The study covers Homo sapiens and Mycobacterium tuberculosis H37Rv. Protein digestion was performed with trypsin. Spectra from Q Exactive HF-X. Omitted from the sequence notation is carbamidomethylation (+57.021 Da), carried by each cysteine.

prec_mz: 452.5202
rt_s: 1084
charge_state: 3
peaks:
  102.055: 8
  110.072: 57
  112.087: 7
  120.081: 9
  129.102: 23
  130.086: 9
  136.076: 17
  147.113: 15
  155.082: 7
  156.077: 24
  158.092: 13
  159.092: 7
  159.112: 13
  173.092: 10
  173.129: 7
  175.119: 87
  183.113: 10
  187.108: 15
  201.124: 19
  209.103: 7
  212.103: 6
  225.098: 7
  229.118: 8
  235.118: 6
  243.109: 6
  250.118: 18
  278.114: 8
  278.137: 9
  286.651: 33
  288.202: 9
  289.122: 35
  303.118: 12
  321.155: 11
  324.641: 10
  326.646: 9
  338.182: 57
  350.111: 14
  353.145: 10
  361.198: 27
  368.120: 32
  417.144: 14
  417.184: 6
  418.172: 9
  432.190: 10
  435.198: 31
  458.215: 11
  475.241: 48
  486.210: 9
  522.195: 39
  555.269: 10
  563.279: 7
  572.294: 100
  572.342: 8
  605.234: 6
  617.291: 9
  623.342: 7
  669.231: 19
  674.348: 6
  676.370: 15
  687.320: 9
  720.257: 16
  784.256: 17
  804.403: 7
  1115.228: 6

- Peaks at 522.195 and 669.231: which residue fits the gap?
  The gap amounts to 147.036; the matching residue is methionine (M) with oxidation at residue mass 147.035.

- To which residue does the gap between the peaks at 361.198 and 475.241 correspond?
  Between the peaks lies a gap of 114.043, matching asparagine (N), for which the residue mass is 114.043.

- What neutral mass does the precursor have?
  1354.539 Da, the result of (m/z minus 1.00728) times 3.

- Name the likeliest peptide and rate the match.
  DDHPGM(+15.99)DPNWR
Match confidence: 0.99

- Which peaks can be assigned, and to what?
  110.072 imm. H; 112.087 imm. R-NH3; 155.082 internal-PG; 158.092 y1-NH3; 159.092 imm. W; 175.119 y1; 212.103 internal-PN; 235.118 internal-HP; 278.137 y4-NH3++; 286.651 y4++; 350.111 b3-H2O; 361.198 y2; 368.120 b3; 417.144 internal-PGM(+15.99)D; 458.215 y3-NH3; 475.241 y3; 486.210 y8-NH3++; 522.195 b5; 555.269 y4-NH3; 572.294 y4; 605.234 b6-CH4SO; 669.231 b6; 687.320 y5; 720.257 b7-CH4SO; 784.256 b7

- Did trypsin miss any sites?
  Count: 0.

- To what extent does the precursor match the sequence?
  Using the theoretical m/z of 452.5193, one obtains an error of +2.0 ppm.